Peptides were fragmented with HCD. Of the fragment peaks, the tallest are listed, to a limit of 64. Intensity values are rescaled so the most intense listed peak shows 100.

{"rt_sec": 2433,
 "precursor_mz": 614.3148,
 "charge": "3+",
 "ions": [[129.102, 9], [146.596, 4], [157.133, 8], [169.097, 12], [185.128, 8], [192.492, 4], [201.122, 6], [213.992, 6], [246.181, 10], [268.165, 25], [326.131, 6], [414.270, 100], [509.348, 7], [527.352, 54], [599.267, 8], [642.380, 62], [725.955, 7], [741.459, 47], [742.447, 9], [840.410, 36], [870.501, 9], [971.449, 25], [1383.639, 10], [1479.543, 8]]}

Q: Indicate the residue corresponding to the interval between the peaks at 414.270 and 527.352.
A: Measured gap 113.082 versus residue mass 113.084: a match to leucine or isoleucine (L/I).

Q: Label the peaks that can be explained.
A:
246.181: y2
414.270: y4
527.352: y5
642.380: y6
870.501: y8
185.128: b2
840.410: b8
971.449: b9
129.102: y1-18
157.133: a2
169.097: int(PA)
268.165: int(PAV)
599.267: int(PKEED)

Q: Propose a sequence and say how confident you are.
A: LAGPKEEDMEVDIPAVK
Est. probability: 0.99

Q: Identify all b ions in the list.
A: b2, b8 and b9.

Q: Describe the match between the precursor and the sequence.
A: Since the calculated m/z is 614.3169, the error works out to -3.4 ppm.